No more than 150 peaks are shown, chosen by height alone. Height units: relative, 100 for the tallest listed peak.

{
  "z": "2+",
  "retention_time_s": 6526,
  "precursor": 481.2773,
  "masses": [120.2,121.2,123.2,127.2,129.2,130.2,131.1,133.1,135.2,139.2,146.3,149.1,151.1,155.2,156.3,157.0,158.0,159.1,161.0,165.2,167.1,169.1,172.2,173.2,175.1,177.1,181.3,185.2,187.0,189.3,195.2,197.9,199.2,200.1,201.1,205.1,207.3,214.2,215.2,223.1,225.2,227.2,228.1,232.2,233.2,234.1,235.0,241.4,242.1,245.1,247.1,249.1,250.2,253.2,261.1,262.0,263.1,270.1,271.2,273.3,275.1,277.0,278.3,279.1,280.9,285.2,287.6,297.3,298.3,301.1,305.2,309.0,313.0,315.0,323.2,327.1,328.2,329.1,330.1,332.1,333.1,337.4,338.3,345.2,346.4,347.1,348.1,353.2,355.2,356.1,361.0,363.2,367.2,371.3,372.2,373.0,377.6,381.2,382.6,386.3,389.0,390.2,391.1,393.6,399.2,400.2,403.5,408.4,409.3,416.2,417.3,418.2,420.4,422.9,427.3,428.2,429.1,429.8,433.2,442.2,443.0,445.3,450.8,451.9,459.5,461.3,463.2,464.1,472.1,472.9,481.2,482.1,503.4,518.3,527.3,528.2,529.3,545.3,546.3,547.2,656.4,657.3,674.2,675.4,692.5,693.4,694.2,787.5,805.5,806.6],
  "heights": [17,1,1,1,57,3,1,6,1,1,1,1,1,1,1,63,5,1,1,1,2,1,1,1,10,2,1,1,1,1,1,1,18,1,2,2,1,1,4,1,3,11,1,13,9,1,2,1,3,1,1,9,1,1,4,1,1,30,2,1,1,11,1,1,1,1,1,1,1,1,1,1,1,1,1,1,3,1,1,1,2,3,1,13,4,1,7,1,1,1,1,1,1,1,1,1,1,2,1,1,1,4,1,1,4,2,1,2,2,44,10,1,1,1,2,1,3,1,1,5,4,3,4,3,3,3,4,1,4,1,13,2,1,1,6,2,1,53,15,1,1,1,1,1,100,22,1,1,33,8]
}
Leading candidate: [Carbamyl]-LLFEALGR [high]
Modified residues: carbamylation on the N-terminus
Calculated monoisotopic mass: 960.5393 Da
Intensity explained: 63%
Cleavages seen: 7 of 7
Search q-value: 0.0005
Residues the ladder does not order: none
Ions assigned:
imm F	120.2
a1	129.2
b1	157.0
y1	175.1
y2-NH3	215.2
y2	232.2
a2	242.1
b2	270.1
y3-NH3	328.2
y3	345.2
y4	416.2
y5-H2O	527.3
y5	545.3
y6	692.5
y6 isotope	693.4
y7	805.5
y7 isotope	806.6

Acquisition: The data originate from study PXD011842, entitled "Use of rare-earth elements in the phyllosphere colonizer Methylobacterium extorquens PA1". The sample is from Methylorubrum extorquens PA1. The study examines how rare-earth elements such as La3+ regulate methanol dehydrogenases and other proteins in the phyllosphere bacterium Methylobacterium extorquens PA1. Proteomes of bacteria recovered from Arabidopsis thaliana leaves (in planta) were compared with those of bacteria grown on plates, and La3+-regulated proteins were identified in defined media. Protease for the digest: trypsin. Instrument used: Orbitrap Fusion. Fragmentation used: HCD. Fragment tolerance: 0.5 m/z.